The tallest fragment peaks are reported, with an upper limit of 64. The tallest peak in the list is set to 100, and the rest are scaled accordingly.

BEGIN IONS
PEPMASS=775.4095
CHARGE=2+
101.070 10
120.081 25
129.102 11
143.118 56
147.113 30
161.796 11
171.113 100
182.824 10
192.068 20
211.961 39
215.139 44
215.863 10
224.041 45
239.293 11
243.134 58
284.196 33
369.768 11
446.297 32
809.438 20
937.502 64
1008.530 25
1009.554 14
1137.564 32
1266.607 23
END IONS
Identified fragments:
147.113	y1
446.297	y4
809.438	y7
937.502	y9
1008.530	y10
1137.564	y11
1266.607	y12
171.113	b2
284.196	b3
129.102	y1-H2O
143.118	a2
215.139	internal-LE-CO
243.134	internal-LE
120.081	immonium F
Best candidate: AVLEEAGASFETVVK (firm)
Elemental formula: C69H112N16O24; Monoisotopic mass: 1548.8035 Da; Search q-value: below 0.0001; From protein: 2-iminobutanoate/2-iminopropanoate deaminase (ridA, P37552)

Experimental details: Sample: Bacillus subtilis subsp. subtilis str. 168. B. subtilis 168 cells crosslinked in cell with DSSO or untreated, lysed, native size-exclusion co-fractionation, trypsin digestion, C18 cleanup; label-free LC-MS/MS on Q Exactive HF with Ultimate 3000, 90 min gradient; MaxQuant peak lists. Recorded for this sample: strain: 168. Enzyme: trypsin.